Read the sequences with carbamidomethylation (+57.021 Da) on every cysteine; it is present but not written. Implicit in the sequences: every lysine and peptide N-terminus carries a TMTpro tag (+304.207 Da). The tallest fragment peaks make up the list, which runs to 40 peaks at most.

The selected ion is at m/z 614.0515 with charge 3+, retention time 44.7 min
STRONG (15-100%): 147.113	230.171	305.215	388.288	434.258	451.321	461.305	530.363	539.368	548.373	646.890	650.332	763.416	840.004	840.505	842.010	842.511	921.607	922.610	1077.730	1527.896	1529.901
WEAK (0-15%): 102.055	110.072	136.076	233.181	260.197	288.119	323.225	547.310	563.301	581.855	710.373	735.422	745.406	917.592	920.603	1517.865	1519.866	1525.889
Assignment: EESLPKPK
Confidence in the match: 99%
Mods: only the fixed ones
Elemental formula: C65[13C]21H145N13[15N]6O23
Calculated mass: 1839.1287 Da
Share of listed intensity explained: 47%
Source protein: MICOS complex subunit MIC27 (APOOL, Q6UXV4)
Position in protein: 189-196
Neutral mass: 1839.133 Da
Order taken from the database: P5-K6
Peak assignments: 451.32 y1, 548.37 y2, 1077.73 y4, 539.37 y4^2, 434.26 b1, 563.30 b2, 650.33 b3, 763.42 b4, 646.89 b6^2, 530.36 y2-H2O, 745.41 b4-H2O, 735.42 a4, 102.06 imm. E, 305.22 cleaved tag

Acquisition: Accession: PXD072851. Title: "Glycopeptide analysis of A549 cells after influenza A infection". Sample details: organism: Homo sapiens; influenza A virus; strain: A549; material: cells; fraction: F13. The digestion used trypsin. Precursors were fragmented using HCD.